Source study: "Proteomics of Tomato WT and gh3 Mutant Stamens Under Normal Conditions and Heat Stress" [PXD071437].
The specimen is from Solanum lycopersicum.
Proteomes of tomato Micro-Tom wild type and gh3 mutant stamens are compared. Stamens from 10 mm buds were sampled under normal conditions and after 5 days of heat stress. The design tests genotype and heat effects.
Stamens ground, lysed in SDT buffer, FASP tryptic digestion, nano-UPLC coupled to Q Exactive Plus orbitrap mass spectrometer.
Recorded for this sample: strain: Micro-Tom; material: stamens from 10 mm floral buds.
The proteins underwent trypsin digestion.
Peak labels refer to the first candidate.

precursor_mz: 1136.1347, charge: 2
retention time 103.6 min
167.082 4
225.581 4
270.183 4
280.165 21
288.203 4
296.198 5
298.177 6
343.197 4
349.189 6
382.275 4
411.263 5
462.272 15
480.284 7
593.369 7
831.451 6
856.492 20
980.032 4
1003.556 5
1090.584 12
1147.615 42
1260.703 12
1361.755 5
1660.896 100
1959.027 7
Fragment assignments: 280.165: internal SLP-H2O, 288.203: y2, 296.198: b3-H2O, 298.177: internal SLP, 343.197: internal QTL, 411.263: b4, 480.284: b5-H2O, 593.369: b6-H2O, 856.492: y7, 1003.556: y8, 1090.584: y9, 1147.615: y10, 1260.703: y11, 1361.755: y12, 1660.896: y15
Candidate: LSLPSLPTTTIGSFPQTLELR (confidence 90%)
Mods: none
Elemental formula: C103H171N25O32
Mass error: +1.2 ppm
Backbone bonds with an ion: 9 of 20